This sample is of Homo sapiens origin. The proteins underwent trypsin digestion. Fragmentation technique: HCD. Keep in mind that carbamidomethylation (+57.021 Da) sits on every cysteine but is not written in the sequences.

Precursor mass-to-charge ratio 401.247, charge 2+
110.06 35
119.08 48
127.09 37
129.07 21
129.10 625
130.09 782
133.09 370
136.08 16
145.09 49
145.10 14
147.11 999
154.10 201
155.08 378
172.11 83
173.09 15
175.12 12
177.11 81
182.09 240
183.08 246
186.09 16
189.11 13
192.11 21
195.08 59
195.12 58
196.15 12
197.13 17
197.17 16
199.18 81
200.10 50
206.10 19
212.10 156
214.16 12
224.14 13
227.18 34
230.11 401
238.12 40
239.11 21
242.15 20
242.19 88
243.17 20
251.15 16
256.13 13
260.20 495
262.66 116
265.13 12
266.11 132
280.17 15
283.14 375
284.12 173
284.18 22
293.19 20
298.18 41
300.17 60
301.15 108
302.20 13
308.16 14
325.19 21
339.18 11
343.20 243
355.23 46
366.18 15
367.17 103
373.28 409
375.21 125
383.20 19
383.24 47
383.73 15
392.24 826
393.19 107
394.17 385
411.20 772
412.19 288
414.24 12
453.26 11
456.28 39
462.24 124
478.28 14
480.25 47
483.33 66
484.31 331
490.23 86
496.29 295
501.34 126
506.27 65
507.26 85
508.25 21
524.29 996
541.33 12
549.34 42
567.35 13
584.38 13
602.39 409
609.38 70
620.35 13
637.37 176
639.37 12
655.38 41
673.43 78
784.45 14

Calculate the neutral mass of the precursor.
800.479 Da, from (m/z − 1.00728) × 2.

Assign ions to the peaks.
129.10 y1-H2O, 130.09 y1-NH3, 145.10 internal AT-CO, 147.11 y1, 155.08 internal AT-H2O, 172.11 a2, 173.09 internal AT, 182.09 b2-H2O, 183.08 b2-NH3, 199.18 internal LL-CO, 200.10 b2, 212.10 internal TQ-H2O, 214.16 internal QL-CO, 227.18 internal LL, 230.11 internal TQ, 242.15 internal QL, 242.19 y2-H2O, 243.17 y2-NH3, 260.20 y2, 283.14 b3-H2O, 284.12 b3-NH3, 293.19 y5-NH3^2, 301.15 b3, 325.19 internal TQL-H2O, 343.20 internal TQL, 355.23 internal QLL, 373.28 y3, 392.24 precursor-H2O^2, 411.20 b4-H2O, 412.19 b4-NH3, 414.24 internal ATQL, 456.28 internal TQLL, 483.33 y4-H2O, 484.31 y4-NH3, 501.34 y4, 524.29 b5-H2O, 584.38 y5-H2O, 602.39 y5, 637.37 b6-H2O, 655.38 b6, 673.43 y6

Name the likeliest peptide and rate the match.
{"QATQLLK": "99%"}

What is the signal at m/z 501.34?
Peak at m/z 501.34, assigned y4: the last 4 residues (QLLK), charge 1+.

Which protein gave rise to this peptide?
Cilia- and flagella-associated protein 53 (CFAP53, Q96M91), residues 246 to 252.

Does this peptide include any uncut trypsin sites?
It has none.